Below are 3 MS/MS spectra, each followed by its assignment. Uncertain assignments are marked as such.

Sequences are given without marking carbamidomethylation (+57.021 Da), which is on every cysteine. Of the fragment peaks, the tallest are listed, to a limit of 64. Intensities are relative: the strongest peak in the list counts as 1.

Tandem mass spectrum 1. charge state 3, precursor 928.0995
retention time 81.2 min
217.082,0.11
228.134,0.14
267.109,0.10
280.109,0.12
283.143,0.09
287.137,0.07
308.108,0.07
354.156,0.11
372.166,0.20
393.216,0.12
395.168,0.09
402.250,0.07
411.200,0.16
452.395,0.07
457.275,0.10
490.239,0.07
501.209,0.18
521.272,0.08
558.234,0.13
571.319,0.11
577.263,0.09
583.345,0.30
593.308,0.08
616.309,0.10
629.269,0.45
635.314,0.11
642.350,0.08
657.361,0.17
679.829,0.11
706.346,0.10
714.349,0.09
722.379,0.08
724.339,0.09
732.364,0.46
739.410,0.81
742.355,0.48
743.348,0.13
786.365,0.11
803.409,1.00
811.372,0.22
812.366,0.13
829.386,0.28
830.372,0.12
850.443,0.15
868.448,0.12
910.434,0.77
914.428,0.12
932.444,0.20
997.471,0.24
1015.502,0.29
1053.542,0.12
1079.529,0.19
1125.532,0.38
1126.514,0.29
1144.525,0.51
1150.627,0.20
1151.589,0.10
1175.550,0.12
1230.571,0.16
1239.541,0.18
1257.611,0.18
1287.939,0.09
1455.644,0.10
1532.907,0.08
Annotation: none
Candidate: no peptide assigned

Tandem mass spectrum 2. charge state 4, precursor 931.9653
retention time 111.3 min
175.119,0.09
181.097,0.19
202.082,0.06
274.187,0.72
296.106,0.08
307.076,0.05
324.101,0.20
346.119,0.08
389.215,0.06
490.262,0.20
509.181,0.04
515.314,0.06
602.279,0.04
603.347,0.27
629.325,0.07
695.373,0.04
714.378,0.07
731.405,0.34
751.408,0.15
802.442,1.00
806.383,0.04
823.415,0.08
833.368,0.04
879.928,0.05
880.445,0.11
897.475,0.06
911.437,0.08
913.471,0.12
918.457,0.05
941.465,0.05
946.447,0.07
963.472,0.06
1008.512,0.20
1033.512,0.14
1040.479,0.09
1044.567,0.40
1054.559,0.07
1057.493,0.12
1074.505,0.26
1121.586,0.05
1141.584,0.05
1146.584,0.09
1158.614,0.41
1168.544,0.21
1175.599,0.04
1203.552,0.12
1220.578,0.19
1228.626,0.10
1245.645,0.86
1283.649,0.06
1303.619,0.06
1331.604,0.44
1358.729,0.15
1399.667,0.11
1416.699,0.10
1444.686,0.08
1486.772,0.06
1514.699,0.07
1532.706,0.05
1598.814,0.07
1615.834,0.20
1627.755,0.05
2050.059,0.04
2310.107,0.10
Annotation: none
Candidate: unknown

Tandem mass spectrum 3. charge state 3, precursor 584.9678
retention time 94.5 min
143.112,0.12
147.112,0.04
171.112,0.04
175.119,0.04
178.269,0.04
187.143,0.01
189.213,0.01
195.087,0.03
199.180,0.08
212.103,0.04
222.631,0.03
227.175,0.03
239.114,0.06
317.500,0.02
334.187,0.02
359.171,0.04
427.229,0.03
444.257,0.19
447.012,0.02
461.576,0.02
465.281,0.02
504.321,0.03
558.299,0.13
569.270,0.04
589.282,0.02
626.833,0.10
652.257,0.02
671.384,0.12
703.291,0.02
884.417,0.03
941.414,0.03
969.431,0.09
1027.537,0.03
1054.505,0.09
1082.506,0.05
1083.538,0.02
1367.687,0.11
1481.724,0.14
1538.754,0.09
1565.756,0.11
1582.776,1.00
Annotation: y1 (175.119), y4 (444.257), y4^2 (222.631), y5 (558.299), y6 (671.384), y11^2 (626.833), y12 (1367.687), y13 (1481.724), y14 (1582.776), b2 (171.112), b6 (652.257), b9 (969.431), b10 (1082.506), y4-NH3 (427.229), y14-NH3 (1565.756), internal II-CO (199.180), internal NP (212.103), internal II (227.175)
Candidate: AVTNDELFGIINPATR with a sodium ion in place of a proton (+21.982 Da) (unlocalised)
Est. probability: 90%
Alternative assignments: -

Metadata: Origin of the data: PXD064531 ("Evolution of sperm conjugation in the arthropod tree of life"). The study traces how sperm conjugation evolved across arthropods and uses comparative proteomics of spermatostyles (sperm conjugate structures) from true bugs to test for molecular convergence with beetles. Spermatostyles pooled from several males were prepared in two replicate samples per species, each split into four gel slices. The digest was prepared with trypsin. MS instrument: Orbitrap Fusion Lumos.